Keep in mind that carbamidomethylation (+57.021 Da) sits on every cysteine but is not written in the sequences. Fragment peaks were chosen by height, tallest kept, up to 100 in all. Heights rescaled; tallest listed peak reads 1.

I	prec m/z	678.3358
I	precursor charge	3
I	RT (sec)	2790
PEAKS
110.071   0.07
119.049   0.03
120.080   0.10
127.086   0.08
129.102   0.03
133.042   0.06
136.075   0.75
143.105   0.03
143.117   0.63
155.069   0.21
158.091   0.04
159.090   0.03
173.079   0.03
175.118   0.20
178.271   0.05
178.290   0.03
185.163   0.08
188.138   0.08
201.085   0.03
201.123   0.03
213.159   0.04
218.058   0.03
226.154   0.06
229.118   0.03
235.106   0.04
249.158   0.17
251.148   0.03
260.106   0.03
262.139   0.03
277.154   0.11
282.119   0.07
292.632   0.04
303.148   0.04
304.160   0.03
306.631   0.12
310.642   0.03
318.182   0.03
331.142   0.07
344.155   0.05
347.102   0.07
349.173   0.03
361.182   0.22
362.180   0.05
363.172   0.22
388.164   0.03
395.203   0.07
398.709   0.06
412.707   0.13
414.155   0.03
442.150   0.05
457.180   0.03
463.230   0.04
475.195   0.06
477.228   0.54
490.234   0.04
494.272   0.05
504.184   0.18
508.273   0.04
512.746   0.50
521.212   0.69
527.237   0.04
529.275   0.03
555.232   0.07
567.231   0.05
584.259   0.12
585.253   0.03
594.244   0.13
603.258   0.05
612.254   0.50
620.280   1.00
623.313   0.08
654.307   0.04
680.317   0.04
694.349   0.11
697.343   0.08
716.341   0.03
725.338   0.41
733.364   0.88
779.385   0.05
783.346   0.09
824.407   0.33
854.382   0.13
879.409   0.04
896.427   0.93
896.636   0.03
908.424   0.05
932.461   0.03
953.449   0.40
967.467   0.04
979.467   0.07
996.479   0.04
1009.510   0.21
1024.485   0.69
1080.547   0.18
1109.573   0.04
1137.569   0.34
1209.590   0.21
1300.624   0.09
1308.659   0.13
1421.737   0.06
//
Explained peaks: nothing assigned
Best candidate: no peptide assigned
Measured neutral mass: 2031.986 Da

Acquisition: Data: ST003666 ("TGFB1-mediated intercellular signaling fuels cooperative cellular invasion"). The biological material was derived from Homo sapiens. Experimental condition: material: conditioned medium; strain: follower subpopulation. The proteins had been digested by trypsin. Setup: Thermo Orbitrap Fusion Lumos Tribrid, HCD.